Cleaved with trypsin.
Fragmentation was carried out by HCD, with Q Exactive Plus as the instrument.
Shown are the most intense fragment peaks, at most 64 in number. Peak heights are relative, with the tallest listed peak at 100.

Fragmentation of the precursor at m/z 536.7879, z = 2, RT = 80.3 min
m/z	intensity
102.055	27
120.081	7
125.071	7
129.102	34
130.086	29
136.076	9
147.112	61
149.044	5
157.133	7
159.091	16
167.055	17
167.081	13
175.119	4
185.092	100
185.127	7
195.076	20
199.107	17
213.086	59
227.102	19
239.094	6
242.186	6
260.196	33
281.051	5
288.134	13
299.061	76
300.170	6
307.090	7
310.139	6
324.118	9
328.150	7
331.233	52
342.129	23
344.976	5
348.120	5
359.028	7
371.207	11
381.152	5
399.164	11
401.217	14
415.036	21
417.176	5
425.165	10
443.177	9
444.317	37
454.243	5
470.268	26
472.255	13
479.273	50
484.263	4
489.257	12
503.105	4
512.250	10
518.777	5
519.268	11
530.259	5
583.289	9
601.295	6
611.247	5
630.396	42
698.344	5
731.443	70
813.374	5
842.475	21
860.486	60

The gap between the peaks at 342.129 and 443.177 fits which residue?
Spacing 101.048 -> threonine (T), residue mass 101.048.

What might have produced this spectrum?
DPETWLALK
Assignment confidence: 99%

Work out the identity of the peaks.
185.092 [a2]; 731.443 [y6]; 147.112 [y1]; 860.486 [y7]; 213.086 [b2]; 331.233 [y3]; 479.273 [y8^2+]; 630.396 [y5]; 444.317 [y4]; 129.102 [y1-H2O]; 260.196 [y2]; 130.086 [y1-NH3]; 102.055 [E immonium]; 470.268 [y8-H2O^2+]; 342.129 [b3]; 842.475 [y7-H2O]; 195.076 [b2-H2O]; 227.102 [internal PE]; 199.107 [internal PE-CO]; 159.091 [W immonium]; 401.217 [internal TWL]; 472.255 [internal TWLA]; 288.134 [internal TW]; 371.207 [internal WLA]; 399.164 [internal ETW-H2O]; 425.165 [b4-H2O]; 443.177 [b4]; 324.118 [b3-H2O]; 328.150 [internal PET]; 157.133 [internal LA-CO]; 185.127 [internal LA]; 242.186 [y2-H2O]; 310.139 [internal PET-H2O]; 300.170 [internal WL]; 698.344 [internal PETWLA]; 611.247 [b5-H2O]; 813.374 [b7]; 530.259 [internal ETWL]; 417.176 [internal ETW]

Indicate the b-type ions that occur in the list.
b2, b3, b4 and b7.

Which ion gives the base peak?
m/z 185.092 corresponds to a2, i.e. the first 2 residues (DP), charge 1+, minus CO.

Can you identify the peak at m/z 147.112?
The peak at m/z 147.112 is assigned to y1, which represents the last residue (K), charge 1+.